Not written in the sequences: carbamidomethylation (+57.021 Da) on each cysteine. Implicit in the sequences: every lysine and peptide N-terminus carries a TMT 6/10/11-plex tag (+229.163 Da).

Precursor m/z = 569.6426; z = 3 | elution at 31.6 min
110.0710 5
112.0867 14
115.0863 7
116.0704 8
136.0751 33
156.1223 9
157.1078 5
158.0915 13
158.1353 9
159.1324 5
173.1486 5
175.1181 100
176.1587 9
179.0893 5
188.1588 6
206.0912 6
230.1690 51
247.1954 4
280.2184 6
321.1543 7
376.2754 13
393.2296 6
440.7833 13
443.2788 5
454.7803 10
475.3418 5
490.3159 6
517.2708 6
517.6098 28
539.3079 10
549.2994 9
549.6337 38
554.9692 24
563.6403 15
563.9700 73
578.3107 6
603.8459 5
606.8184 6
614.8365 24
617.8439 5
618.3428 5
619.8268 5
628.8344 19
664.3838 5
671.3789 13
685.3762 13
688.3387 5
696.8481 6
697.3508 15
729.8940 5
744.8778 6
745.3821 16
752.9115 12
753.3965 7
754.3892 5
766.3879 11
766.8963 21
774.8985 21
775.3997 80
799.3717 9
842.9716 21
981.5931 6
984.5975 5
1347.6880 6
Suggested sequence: KGLECSTLYR + a sodium ion in place of a proton (+21.982 Da) (site open) - very likely, 90%
From protein: Phosphatidylinositol 3-kinase regulatory subunit alpha (Pik3r1, P26450); Neutral mass: 1705.906 Da
Identified fragments: 112.0867 (imm(R-NH3)) | 136.0751 (imm(Y)) | 157.1078 (y1-H2O) | 158.0915 (y1-NH3) | 175.1181 (y1) | 230.1690 (tag ion) | 321.1543 (y2-NH3) | 454.7803 (b4++) | 563.6403 (parent-H2O+++) | 563.9700 (parent-NH3+++) | 578.3107 (b6++) | 619.8268 (b7-H2O++) | 628.8344 (b7++) | 685.3762 (b8++) | 799.3717 (y6)

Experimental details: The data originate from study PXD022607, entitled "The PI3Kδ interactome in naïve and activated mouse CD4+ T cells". The sample was taken from Mus musculus. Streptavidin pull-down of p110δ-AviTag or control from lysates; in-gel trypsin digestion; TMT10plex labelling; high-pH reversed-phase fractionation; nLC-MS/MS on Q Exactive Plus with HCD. Experimental condition: material: CD4+ T cell blasts; extract: streptavidin affinity purification; mixed: p110δ-AviTag vs control pull-down, unstimulated vs TCR-stimulated. The protein sample was treated with trypsin for digestion. Spectra from Q Exactive Plus, fragmentation method HCD.